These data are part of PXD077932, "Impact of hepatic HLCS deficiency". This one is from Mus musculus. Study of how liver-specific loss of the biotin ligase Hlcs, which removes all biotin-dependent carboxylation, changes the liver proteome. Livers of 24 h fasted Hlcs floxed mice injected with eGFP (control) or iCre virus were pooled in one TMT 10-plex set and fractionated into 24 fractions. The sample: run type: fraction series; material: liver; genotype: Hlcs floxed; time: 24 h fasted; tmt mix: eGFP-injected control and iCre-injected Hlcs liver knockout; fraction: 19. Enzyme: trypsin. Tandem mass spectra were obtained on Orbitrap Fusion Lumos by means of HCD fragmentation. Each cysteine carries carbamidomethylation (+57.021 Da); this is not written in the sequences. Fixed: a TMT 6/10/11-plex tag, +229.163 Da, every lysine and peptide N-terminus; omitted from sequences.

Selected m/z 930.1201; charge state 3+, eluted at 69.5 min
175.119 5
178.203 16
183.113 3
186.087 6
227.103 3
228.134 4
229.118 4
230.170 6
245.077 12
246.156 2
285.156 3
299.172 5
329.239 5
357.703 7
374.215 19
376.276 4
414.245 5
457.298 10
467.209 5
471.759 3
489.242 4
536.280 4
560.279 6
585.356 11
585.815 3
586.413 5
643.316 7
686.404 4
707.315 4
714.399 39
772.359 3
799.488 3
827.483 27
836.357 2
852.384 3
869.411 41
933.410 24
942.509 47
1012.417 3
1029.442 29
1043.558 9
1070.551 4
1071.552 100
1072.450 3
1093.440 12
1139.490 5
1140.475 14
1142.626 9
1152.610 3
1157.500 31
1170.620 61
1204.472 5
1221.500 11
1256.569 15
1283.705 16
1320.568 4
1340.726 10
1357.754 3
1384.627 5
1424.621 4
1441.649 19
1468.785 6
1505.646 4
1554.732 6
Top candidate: VQQEIDEVIGQVQCPEM(+15.99)ADQAR (prob. 99%)
Modifications: oxidation on M17
Molecular formula: C112[13C]4H191N32[15N]O42S2
Matched intensity: 88%
Bond coverage: 21 of 21
Protein: Cytochrome P450 (Cyp2d22, Q9JKY7)
Position in protein: 334-355
Organism: Mus musculus
Observed mass: 2787.338 Da
Order not shown by the fragments: none
Interpreted peaks:
175.12,y1
246.16,y2
374.22,y3
489.24,y4
560.28,y5
707.32,y6
836.36,y7
933.41,y8
467.21,y8²⁺
1093.44,y9
1221.50,y10
1320.57,y11
1505.65,y13
329.24,b1
457.30,b2
585.36,b3
714.40,b4
827.48,b5
942.51,b6
1071.55,b7
1170.62,b8
1283.71,b9
1340.73,b10
1468.79,b11
643.32,y6-CH4SO
772.36,y7-CH4SO
869.41,y8-CH4SO
1029.44,y9-CH4SO
1157.50,y10-CH4SO
1204.47,y10-NH3
1256.57,y11-CH4SO
1384.63,y12-CH4SO
1441.65,y13-CH4SO
1554.73,y14-CH4SO
1152.61,b8-H2O
686.40,a4
799.49,a5
1043.56,a7
1142.63,a8
186.09,GQ internal
227.10,PE internal
228.13,QV internal
229.12,ID internal
245.08,DE internal
285.16,GQV internal
299.17,IGQ internal
230.17,intact tag